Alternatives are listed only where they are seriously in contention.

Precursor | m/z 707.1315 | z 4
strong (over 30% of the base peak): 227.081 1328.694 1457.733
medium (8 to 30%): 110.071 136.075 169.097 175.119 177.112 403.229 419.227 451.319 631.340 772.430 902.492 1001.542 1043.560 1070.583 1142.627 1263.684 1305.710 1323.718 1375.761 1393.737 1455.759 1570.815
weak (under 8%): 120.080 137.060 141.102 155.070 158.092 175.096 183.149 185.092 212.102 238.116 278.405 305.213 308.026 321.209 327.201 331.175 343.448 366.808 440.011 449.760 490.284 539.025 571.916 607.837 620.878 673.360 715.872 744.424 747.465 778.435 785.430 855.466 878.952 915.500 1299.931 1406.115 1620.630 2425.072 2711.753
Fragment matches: immonium H = 110.071, PA-CO internal = 141.102, y1-NH3 = 158.092, PA internal = 169.097, y1 = 175.119, NP internal = 212.102, cleaved tag = 305.213, y3 = 403.229, y5 = 631.340, y6 = 744.424, b5 = 778.435, y8 = 902.492, b6 = 915.500, b8 = 1043.560, y10 = 1070.583, b9 = 1142.627, b11 = 1328.694, b12-CH4SO = 1393.737, b12 = 1457.733, b13 = 1570.815
Possible sequences:
* [TMTpro]-GM[Oxidation]GVIHGAVADELANPASAILDIDR (0.90)
Chemical formula: C115[13C]7H202N32[15N]2O40S
Calculated mass: 2824.4714 Da
Explained intensity: 51%
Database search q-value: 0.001
Neutral mass: 2824.497 Da

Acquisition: Peptides were generated by digestion with trypsin. Instrument | Orbitrap Exploris 480. These are deconvoluted peaks, so an ion of higher charge, the precursor included, can appear at its 1+ m/z.